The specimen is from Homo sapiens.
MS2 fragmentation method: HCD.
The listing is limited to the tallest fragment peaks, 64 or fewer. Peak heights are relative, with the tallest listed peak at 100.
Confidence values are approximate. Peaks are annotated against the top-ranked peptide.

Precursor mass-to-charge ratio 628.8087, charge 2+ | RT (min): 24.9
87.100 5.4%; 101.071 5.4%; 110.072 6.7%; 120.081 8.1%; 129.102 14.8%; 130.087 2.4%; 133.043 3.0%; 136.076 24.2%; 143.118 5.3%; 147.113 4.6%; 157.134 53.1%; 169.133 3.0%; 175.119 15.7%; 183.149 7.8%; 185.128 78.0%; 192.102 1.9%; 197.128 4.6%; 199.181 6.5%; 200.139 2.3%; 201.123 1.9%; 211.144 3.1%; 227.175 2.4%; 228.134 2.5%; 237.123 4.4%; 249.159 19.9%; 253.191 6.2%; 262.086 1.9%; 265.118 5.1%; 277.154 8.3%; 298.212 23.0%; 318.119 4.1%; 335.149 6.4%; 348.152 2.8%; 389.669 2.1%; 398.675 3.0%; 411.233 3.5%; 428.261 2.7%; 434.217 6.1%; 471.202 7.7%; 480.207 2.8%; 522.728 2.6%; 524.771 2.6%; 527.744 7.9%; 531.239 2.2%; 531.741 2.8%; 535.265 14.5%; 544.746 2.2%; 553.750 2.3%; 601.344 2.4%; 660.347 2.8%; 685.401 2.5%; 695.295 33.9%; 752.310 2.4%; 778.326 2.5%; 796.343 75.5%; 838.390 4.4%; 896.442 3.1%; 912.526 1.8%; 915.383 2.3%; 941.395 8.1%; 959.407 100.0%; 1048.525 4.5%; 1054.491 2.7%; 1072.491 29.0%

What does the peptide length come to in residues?
Its length is 10 residues.

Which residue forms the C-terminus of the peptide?
The residue is arginine (R).

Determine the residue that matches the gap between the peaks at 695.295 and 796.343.
The interval measures 101.048 and matches threonine (T), residue mass 101.048.

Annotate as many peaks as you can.
133.043 (C(cam) immonium), 136.076 (Y immonium), 157.134 (a2), 175.119 (y1), 185.128 (b2), 199.181 (LI-CO internal), 201.123 (TV internal), 227.175 (LI internal), 237.123 (YT-CO internal), 249.159 (IY-CO internal), 262.086 (TC[Carbamidomethyl] internal), 265.118 (YT internal), 277.154 (IY internal), 298.212 (b3), 318.119 (y2-NH3), 335.149 (y2), 348.152 (y5²⁺), 389.669 (y6-H2O²⁺), 398.675 (y6²⁺), 434.217 (y3), 471.202 (y7-H2O²⁺), 480.207 (y7²⁺), 527.744 (y8-H2O²⁺), 535.265 (y4), 695.295 (y5), 778.326 (y6-H2O), 796.343 (y6), 941.395 (y7-H2O), 959.407 (y7), 1072.491 (y8)

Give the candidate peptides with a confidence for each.
ALIYTC[Carbamidomethyl]TVC[Carbamidomethyl]R (prob. 99%)

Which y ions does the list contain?
y1, y2, y3, y4, y5, y6, y7 and y8.